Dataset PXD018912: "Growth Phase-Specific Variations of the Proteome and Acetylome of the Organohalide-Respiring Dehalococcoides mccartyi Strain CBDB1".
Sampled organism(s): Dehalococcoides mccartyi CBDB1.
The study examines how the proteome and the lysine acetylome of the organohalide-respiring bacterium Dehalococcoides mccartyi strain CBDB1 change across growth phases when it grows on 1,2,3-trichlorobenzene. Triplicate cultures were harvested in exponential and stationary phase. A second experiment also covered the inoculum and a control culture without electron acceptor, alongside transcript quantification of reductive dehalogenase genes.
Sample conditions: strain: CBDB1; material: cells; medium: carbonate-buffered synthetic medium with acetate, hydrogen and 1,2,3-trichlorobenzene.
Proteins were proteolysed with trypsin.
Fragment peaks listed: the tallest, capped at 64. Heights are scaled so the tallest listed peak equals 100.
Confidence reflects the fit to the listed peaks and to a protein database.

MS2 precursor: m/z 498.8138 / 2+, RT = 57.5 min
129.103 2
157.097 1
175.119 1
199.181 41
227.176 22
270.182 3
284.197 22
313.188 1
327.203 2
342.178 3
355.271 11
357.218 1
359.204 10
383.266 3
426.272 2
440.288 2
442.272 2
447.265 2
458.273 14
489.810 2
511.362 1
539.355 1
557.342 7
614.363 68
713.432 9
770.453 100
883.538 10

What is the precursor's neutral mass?
The calculation (m/z − 1.00728) × 2 returns 995.613 Da.

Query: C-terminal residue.
Arginine (R)

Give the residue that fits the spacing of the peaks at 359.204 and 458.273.
The interval measures 99.069 and matches valine (V), residue mass 99.068.

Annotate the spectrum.
- 129.103: int GV-CO
- 157.097: int GV
- 175.119: y1
- 199.181: a2
- 227.176: b2
- 270.182: int LGV
- 284.197: b3
- 313.188: int GVGV
- 327.203: int LGVG
- 342.178: y3-NH3
- 355.271: a4
- 357.218: y7²⁺
- 359.204: y3
- 383.266: b4
- 440.288: b5
- 442.272: y9²⁺
- 458.273: y4
- 489.810: prec-H2O²⁺
- 511.362: a6
- 539.355: b6
- 557.342: y5
- 614.363: y6
- 713.432: y7
- 770.453: y8
- 883.538: y9

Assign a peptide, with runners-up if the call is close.
ILGVGVVPSR
Conf.: almost certain

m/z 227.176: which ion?
At m/z 227.176: b2, corresponding to the first 2 residues (IL), charge 1+.

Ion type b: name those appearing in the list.
b2, b3, b4, b5 and b6.

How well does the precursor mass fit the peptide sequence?
Against the calculated m/z of 498.8137, the error is +0.3 ppm.

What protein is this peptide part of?
Cell division protein FtsA (CVH13_00726, A0A2J1DYC1), residues 30 to 39.